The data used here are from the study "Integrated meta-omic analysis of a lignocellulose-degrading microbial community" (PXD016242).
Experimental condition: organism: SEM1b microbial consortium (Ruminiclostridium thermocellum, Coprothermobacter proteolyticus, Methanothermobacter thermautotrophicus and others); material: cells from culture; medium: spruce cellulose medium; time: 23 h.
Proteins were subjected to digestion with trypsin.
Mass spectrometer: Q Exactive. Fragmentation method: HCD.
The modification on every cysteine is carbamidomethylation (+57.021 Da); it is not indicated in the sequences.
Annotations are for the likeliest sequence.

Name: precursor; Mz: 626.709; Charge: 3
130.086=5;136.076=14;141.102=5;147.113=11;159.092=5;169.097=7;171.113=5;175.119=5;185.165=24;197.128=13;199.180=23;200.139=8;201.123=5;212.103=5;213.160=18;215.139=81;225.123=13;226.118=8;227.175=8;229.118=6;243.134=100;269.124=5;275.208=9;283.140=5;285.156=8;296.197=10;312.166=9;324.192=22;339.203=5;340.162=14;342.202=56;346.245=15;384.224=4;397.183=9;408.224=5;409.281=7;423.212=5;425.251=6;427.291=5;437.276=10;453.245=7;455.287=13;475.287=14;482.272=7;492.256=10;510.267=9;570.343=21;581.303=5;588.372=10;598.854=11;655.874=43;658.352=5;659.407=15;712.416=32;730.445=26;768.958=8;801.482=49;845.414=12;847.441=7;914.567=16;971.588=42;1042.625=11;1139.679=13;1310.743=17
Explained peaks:
mz,ion
130.086,y(1)-17
141.102,internal PA-28
147.113,y(1)
169.097,internal PA
171.113,internal IG
185.165,internal LV-28
199.180,internal II-28
200.139,internal AK
212.103,internal GGP
213.160,internal LV
215.139,a(2)
225.123,b(2)-18
226.118,internal GPA
227.175,internal II
243.134,b(2)
269.124,internal GGGP
275.208,y(2)
283.140,internal GGPA
285.156,internal IGGG
324.192,b(3)-18
339.203,internal PAGL
342.202,b(3)
346.245,y(3)
427.291,a(4)
437.276,b(4)-18
455.287,b(4)
475.287,y(4)
570.343,y(12)(2+)
588.372,y(5)
598.854,y(13)(2+)
655.874,y(15)(2+)
659.407,y(6)
712.416,y(16)(2+)
730.445,y(7)
768.958,y(17)(2+)
801.482,y(8)
914.567,y(9)
971.588,y(10)
1042.625,y(11)
1139.679,y(12)
1310.743,y(15)
Hits:
1. ELVIIGGGPAGLAAAIEAKK - 0.99
Chemical formula: C85H148N22O25
Theoretical neutral mass: 1877.0986 Da
Intensity explained: 82%
Bonds covered: 17 of 19
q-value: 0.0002
Protein: FAD-dependent pyridine nucleotide-disulfide oxidoreductase (TEPIRE1_0626, F4LVR4)
Organism: Tepidanaerobacter acetatoxydans